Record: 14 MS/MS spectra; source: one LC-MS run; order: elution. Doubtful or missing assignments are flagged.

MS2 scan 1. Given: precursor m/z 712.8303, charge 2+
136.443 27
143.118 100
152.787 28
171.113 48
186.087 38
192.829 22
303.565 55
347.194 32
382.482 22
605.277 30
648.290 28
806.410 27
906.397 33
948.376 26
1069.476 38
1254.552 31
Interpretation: AVANYDSVEEGE[Methyl]K (prob. 35%)
Annotated peaks: 143.118 (a2) | 171.113 (b2) | 186.087 (int. AN) | 347.194 (y3) | 605.277 (y5) | 906.397 (y8) | 1069.476 (y9) | 1254.552 (y11)

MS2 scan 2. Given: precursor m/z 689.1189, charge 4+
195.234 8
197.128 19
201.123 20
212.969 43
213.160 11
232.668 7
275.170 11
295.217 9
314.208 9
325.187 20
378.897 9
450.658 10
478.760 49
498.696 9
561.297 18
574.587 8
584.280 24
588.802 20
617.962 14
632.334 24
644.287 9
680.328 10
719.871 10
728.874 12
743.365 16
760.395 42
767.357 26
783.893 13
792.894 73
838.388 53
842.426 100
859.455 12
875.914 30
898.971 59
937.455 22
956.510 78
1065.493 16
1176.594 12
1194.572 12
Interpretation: KRPESKPSSDLETEVLPVQASQAAGK with an M+1 precursor (prob. 90%)
Molecular formula: C117H198N34O42
Calculated monoisotopic mass: 2751.4403 Da
Annotated peaks: 197.128 (int. PV) | 213.160 (int. VL) | 275.170 (y3) | 325.187 (int. PVQ) | 478.760 (y10^2) | 561.297 (y6) | 632.334 (y7) | 743.365 (y8-NH3) | 760.395 (y8) | 783.893 (b14-H2O^2) | 792.894 (b14^2) | 842.426 (b15^2) | 859.455 (y9) | 898.971 (b16^2) | 956.510 (y10)

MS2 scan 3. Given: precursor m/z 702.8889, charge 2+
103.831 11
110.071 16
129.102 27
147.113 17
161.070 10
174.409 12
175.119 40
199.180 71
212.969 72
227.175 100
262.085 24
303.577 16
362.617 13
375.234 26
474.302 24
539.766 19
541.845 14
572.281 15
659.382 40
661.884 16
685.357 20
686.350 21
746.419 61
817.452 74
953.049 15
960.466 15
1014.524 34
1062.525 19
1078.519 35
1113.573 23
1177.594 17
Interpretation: ILVNM[Oxidation]ASGQVSIR with an M+1 precursor (prob. 99%)
Molecular formula: C59H106N18O19S
Calculated monoisotopic mass: 1402.7602 Da
Species: Bos taurus
Annotated peaks: 175.119 (y1) | 199.180 (a2) | 227.175 (b2) | 262.085 (int. NM[Oxidation]) | 375.234 (y3) | 474.302 (y4) | 539.766 (y10^2) | 659.382 (y6) | 746.419 (y7) | 817.452 (y8) | 1014.524 (y10-CH4SO) | 1078.519 (y10) | 1177.594 (y11)

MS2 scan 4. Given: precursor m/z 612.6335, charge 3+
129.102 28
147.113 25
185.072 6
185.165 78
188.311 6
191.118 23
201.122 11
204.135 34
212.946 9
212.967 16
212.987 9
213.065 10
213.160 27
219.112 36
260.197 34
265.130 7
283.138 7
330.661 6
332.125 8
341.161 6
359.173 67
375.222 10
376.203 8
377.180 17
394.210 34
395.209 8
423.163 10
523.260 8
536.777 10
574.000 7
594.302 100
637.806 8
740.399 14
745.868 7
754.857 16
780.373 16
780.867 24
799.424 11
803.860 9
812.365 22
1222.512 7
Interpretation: VLDSFSN[Deamidated]GM[Oxidation]KHLDDLK (prob. 95%)
Molecular formula: C79H126N20O28S
Calculated monoisotopic mass: 1834.8771 Da
Species: Bos taurus
Annotated peaks: 129.102 (y1-H2O) | 147.113 (y1) | 185.165 (a2) | 213.160 (b2) | 260.197 (y2) | 375.222 (y3) | 536.777 (y9^2) | 637.806 (y11^2) | 740.399 (y6) | 754.857 (y13^2) | 780.373 (y14-CH4SO^2) | 803.860 (y14-NH3^2) | 812.365 (y14^2)

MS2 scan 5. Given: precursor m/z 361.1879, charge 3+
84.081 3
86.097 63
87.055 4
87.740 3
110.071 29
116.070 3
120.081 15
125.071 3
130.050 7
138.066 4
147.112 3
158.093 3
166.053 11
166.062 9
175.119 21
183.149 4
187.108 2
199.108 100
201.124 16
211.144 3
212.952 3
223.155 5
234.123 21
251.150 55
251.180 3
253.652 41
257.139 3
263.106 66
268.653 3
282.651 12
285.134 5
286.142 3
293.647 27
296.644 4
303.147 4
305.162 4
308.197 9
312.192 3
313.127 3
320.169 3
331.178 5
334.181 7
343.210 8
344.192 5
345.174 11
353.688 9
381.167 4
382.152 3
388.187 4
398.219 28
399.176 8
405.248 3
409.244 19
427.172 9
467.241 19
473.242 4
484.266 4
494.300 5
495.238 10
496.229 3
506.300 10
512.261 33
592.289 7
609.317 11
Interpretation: IHFNPPLPM[Oxidation] (prob. 99%)
Molecular formula: C51H76N12O12S
Calculated monoisotopic mass: 1080.5426 Da
Species: Bos taurus
Annotated peaks: 86.097 (immonium L/I) | 87.055 (immonium N) | 110.071 (immonium H) | 120.081 (immonium F) | 166.053 (y1) | 183.149 (int. PL-CO) | 199.108 (y2-CH4SO) | 211.144 (int. PL) | 223.155 (a2) | 251.150 (b2) | 257.139 (int. HF-CO) | 263.106 (y2) | 285.134 (int. HF) | 296.644 (b5-NH3^2) | 305.162 (b5^2) | 308.197 (int. PPL) | 312.192 (y3-CH4SO) | 345.174 (b6-NH3^2) | 353.688 (b6^2) | 398.219 (b3) | 399.176 (int. HFN) | 405.248 (int. PPLP) | 409.244 (y4-CH4SO) | 473.242 (y4) | 484.266 (a4) | 495.238 (b4-NH3) | 496.229 (int. HFNP) | 506.300 (y5-CH4SO) | 512.261 (b4) | 592.289 (b5-NH3) | 609.317 (b5)

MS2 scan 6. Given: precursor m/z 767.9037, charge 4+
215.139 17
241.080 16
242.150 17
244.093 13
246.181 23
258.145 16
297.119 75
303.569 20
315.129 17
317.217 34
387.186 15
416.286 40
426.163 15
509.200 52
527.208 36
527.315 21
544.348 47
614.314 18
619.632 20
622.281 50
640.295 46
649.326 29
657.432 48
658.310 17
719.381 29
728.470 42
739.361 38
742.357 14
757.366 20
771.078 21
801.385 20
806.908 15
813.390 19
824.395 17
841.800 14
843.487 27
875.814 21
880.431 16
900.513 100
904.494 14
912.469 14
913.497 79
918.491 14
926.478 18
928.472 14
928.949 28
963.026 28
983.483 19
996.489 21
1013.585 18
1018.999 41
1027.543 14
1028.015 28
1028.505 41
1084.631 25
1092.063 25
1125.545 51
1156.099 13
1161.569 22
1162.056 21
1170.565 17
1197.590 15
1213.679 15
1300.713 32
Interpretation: EGQETLVKEEVGAFLHSEALGDALQVAVK with an M+1 precursor (prob. 99%)
Molecular formula: C135H219N35O46
Calculated monoisotopic mass: 3066.5873 Da
Species: Bos taurus
Annotated peaks: 215.139 (int. TL) | 242.150 (int. LQ) | 244.093 (int. GDA) | 246.181 (y2) | 258.145 (int. KE) | 297.119 (b3-H2O) | 315.129 (b3) | 317.217 (y3) | 387.186 (int. KEE) | 416.286 (y4) | 426.163 (b4-H2O) | 527.208 (b5-H2O) | 527.315 (y5-NH3) | 544.348 (y5) | 640.295 (b6-H2O) | 657.432 (y6) | 658.310 (b6) | 719.381 (y14^2) | 728.470 (y7) | 739.361 (b7-H2O) | 757.366 (b7) | 771.078 (y22^3) | 806.908 (b15-H2O^2) | 841.800 (y24^3) | 843.487 (y8) | 900.513 (y9) | 904.494 (y18-H2O^2) | 913.497 (y18^2) | 918.491 (y26^3) | 963.026 (y19^2) | 983.483 (b18-H2O^2) | 996.489 (b9-H2O) | 1013.585 (y10) | 1018.999 (b19-H2O^2) | 1027.543 (y20^2) | 1028.015 (b19^2) | 1084.631 (y11) | 1092.063 (y21^2) | 1125.545 (b10-H2O) | 1156.099 (y22^2) | 1161.569 (b22-H2O^2) | 1162.056 (b22-NH3^2) | 1170.565 (b22^2) | 1197.590 (b23-NH3^2) | 1213.679 (y12) | 1300.713 (y13)

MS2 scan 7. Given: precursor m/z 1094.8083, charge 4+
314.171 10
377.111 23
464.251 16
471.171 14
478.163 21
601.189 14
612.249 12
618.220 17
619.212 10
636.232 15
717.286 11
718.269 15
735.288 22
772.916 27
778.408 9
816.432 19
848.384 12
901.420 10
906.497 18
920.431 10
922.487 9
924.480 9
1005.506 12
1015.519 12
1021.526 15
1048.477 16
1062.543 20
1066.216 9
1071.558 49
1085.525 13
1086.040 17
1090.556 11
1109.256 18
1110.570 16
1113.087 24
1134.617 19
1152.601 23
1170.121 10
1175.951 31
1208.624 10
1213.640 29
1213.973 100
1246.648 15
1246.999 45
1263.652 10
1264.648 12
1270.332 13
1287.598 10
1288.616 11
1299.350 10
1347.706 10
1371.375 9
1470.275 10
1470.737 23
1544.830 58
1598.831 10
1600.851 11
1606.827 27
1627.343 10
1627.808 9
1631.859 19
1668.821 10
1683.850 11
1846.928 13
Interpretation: NM[Oxidation]DTSAVLAEIPAGPGREPVQTLYSQSPALELDKFLEDVR with an M+3 precursor (prob. 90%)
Molecular formula: C191H306N50O65S
Calculated monoisotopic mass: 4372.1897 Da
Species: Bos taurus
Annotated peaks: 314.171 (int. LAE) | 377.111 (b3) | 478.163 (b4) | 618.220 (b6-H2O) | 619.212 (b6-NH3) | 636.232 (b6) | 717.286 (b7-H2O) | 718.269 (b7-NH3) | 735.288 (b7) | 772.916 (y13^2) | 778.408 (y6) | 816.432 (y14^2) | 848.384 (b8) | 901.420 (b9-H2O) | 906.497 (y7) | 1005.506 (y17^2) | 1015.519 (y27^3) | 1021.526 (y8) | 1048.477 (b10) | 1071.558 (y29^3) | 1109.256 (y30^3) | 1134.617 (y9) | 1175.951 (y32^3) | 1213.640 (y33^3) | 1213.973 (y33^3 iso1) | 1246.648 (y34^3) | 1263.652 (y10) | 1264.648 (y10 iso1) | 1270.332 (y35^3) | 1299.350 (y36^3) | 1371.375 (y38^3) | 1544.830 (y13) | 1606.827 (y29^2) | 1631.859 (y14) | 1846.928 (y16)

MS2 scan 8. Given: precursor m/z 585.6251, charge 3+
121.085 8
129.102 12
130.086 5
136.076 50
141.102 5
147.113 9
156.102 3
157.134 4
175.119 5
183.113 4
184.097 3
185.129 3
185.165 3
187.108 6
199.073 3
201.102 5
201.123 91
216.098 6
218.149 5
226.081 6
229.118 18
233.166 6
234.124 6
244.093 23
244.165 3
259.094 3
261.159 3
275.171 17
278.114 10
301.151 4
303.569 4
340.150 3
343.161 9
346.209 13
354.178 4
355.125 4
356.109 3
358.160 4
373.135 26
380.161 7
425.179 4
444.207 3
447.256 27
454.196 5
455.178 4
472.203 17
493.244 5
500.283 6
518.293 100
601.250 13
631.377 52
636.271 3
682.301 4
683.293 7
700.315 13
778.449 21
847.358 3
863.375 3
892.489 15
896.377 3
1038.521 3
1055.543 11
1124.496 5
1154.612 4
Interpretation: DINQ[Deamidated]EVYNFLATAGAK (prob. 95%) / DIN[Deamidated]QEVYNFLATAGAK (prob. 5%)
The doubt is over which residue is modified.
Molecular formula: C78H119N19O27
Calculated monoisotopic mass: 1753.8523 Da
Species: Bos taurus
Annotated peaks (top candidate): 129.102 (y1-H2O) | 130.086 (y1-NH3) | 136.076 (immonium Y) | 147.113 (y1) | 157.134 (int. LA-CO) | 185.129 (int. LA) | 201.123 (a2) | 216.098 (int. NQ[Deamidated]-CO) | 218.149 (y2) | 229.118 (b2) | 233.166 (int. FL-CO) | 244.093 (int. NQ[Deamidated]) | 259.094 (int. Q[Deamidated]E) | 261.159 (int. FL) | 275.171 (y3) | 278.114 (int. YN) | 301.151 (int. ATAG) | 340.150 (int. Q[Deamidated]EV-H2O) | 343.161 (b3) | 346.209 (y4) | 355.125 (int. NQ[Deamidated]E-H2O) | 358.160 (int. Q[Deamidated]EV) | 373.135 (int. NQ[Deamidated]E) | 425.179 (int. YNF) | 444.207 (a4) | 447.256 (y5) | 454.196 (b4-H2O) | 455.178 (b4-NH3) | 472.203 (b4) | 500.283 (y6-H2O) | 518.293 (y6) | 601.250 (b5) | 631.377 (y7) | 682.301 (b6-H2O) | 683.293 (b6-NH3) | 700.315 (b6) | 778.449 (y8) | 863.375 (b7) | 892.489 (y9) | 1038.521 (y10-NH3) | 1055.543 (y10) | 1124.496 (b9) | 1154.612 (y11)

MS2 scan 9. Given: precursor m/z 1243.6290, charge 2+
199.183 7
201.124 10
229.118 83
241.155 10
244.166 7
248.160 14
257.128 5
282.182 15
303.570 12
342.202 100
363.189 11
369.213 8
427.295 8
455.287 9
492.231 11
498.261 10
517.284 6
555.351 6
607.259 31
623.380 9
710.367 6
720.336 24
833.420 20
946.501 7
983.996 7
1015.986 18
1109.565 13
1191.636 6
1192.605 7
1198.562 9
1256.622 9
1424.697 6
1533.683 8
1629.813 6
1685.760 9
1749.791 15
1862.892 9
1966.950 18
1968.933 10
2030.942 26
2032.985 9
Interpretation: VELLPALTDNYM[Oxidation]YLLIDEDTK with an M+1 precursor (prob. 99%)
Molecular formula: C112H177N23O38S
Calculated monoisotopic mass: 2484.2346 Da
Species: Bos taurus
Annotated peaks: 201.124 (a2) | 229.118 (b2) | 248.160 (y2) | 282.182 (int. LPA) | 342.202 (b3) | 363.189 (y3) | 427.295 (a4) | 455.287 (b4) | 492.231 (y4) | 607.259 (y5) | 623.380 (b6) | 720.336 (y6) | 833.420 (y7) | 946.501 (y8) | 1015.986 (y17^2) | 1109.565 (y9) | 1192.605 (y10-CH4SO) | 1256.622 (y10) | 1749.791 (y14) | 1862.892 (y15) | 2030.942 (y17)

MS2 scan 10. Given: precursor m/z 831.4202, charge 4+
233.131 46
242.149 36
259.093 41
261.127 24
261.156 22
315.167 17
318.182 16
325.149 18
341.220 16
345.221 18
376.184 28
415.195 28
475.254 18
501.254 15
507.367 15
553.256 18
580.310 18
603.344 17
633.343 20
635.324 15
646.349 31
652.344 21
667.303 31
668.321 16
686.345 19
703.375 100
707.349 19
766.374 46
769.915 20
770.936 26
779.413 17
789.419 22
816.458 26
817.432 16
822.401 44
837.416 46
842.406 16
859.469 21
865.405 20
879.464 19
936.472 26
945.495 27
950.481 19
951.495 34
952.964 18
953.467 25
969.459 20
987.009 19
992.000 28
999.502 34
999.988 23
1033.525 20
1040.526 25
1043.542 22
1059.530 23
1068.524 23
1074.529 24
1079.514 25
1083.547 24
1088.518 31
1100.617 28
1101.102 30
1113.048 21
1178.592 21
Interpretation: M[Oxidation]IPAAHFFEKVESSALELTEEELGTAEAVR with an M+2 precursor (prob. 90%)
Molecular formula: C146H230N36O50S
Calculated monoisotopic mass: 3319.6282 Da
Species: Bos taurus
Annotated peaks: 233.131 (a2) | 261.127 (b2) | 315.167 (y6-NH3^2) | 345.221 (y3) | 635.324 (b17^3) | 646.349 (y6) | 686.345 (y7-NH3) | 703.375 (y7) | 766.374 (b7-H2O) | 816.458 (y8) | 822.401 (b15-H2O^2) | 945.495 (y9) | 952.964 (y18^2) | 953.467 (y18^2 iso1) | 999.988 (b18-H2O^2) | 1059.530 (b19^2) | 1074.529 (y10)

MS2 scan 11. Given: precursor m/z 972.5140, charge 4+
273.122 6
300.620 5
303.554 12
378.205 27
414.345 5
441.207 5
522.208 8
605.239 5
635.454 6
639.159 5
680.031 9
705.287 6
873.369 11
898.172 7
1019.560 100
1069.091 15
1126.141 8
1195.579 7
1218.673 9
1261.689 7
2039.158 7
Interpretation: TIYISGQLGM[Oxidation]DPASGQLVPGGVAEEAKQALTNIGEILK with an M+2 precursor (prob. 55%)
Annotated peaks: 378.205 (b3) | 441.207 (int. PASGQ) | 680.031 (y20^3) | 1019.560 (y20^2) | 1069.091 (y21^2) | 1195.579 (b11) | 1261.689 (y25^2)

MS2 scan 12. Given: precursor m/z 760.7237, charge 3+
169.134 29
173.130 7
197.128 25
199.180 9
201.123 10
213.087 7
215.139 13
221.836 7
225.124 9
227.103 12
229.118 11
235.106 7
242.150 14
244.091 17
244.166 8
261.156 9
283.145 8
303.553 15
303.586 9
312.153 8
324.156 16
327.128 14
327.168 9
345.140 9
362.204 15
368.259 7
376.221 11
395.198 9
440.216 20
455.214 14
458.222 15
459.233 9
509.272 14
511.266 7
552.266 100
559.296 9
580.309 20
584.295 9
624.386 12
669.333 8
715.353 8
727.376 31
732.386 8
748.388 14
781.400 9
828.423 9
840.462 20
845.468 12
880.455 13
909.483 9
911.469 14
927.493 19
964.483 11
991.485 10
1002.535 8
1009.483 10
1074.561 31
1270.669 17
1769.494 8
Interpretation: QDTIPPELDPVFSLFAFTNK with an M+1 precursor (prob. 98%)
Molecular formula: C107H159N23O32
Calculated monoisotopic mass: 2278.1522 Da
Species: Bos taurus
Annotated peaks: 244.091 (b2) | 261.156 (y2) | 312.153 (int. DPV) | 324.156 (int. PPE) | 327.128 (b3-H2O) | 345.140 (b3) | 362.204 (y3) | 440.216 (b4-H2O) | 455.214 (int. PELD) | 458.222 (b4) | 509.272 (y4) | 552.266 (int. PPELD) | 580.309 (y5) | 727.376 (y6) | 840.462 (y7) | 909.483 (y8-H2O) | 911.469 (y16^2) | 927.493 (y8) | 1009.483 (b9) | 1074.561 (y9) | 1270.669 (y11)

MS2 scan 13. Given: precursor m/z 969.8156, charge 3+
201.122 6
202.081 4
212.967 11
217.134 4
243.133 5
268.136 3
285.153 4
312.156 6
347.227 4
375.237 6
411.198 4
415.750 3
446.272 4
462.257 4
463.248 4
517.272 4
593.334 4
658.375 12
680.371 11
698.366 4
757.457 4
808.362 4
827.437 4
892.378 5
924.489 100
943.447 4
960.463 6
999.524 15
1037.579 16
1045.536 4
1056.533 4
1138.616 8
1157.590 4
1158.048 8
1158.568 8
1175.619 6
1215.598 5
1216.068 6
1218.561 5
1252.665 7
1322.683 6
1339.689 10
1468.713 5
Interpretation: AVNGNLDYILSFMESNTLPFSFASLR with an M+1 precursor (prob. 75%) / AVNGN[Deamidated]LDYILSFMESNTLPFSFASLR (prob. 10%) / AVN[Deamidated]GNLDYILSFMESNTLPFSFASLR (prob. 5%)
Either deamidation, or the instrument picked a heavier isotope.
Species: Bos taurus
Annotated peaks (top candidate): 201.122 (int. LS) | 202.081 (int. SN) | 285.153 (b3) | 375.237 (y3) | 446.272 (y4) | 593.334 (y5) | 680.371 (y6) | 827.437 (y7) | 924.489 (y8) | 943.447 (b9-NH3) | 960.463 (b9) | 1037.579 (y9) | 1056.533 (b10-NH3) | 1138.616 (y10) | 1252.665 (y11) | 1322.683 (y12-NH3) | 1339.689 (y12)

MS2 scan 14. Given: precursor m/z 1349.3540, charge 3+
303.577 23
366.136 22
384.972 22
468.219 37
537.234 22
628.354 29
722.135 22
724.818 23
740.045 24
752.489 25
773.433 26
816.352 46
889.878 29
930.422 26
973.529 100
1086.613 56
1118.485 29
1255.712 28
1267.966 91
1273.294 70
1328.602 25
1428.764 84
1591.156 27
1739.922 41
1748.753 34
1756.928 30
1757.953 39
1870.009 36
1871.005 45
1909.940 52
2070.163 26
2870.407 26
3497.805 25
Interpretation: NLPGGQQSSSQN[Deamidated]FSEDTVVSILNTINEVIAENLEAAKK (prob. 20%) / NLPGGQQSSSQNFSEDTVVSILNTINEVIAENLEAAKK with an M+1 precursor (prob. 20%) / NLPGGQ[Deamidated]QSSSQNFSEDTVVSILNTINEVIAENLEAAKK (prob. 5%) / NLPGGQQ[Deamidated]SSSQNFSEDTVVSILNTINEVIAENLEAAKK (prob. 5%)
Either deamidation, or the instrument picked a heavier isotope.
Annotated peaks (top candidate): 468.219 (int. PGGQQ) | 973.529 (y9) | 1086.613 (y10) | 1428.764 (y13) | 1739.922 (y16-NH3) | 1756.928 (y16) | 1870.009 (y17) | 1871.005 (y17 iso1) | 1909.940 (y36^2)

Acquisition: Sample species: Bos taurus. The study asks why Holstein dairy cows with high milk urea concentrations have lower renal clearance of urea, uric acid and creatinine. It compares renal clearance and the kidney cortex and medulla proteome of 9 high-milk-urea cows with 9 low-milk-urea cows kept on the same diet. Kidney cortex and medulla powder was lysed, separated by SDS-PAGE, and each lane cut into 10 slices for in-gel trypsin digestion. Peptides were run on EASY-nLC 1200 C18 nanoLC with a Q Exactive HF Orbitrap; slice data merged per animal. Sample conditions: strain: German Holstein; material: kidney cortex and medulla; medium: total mixed ration, 15% crude protein. Proteins were cut into peptides with trypsin. Instrument | Q Exactive HF.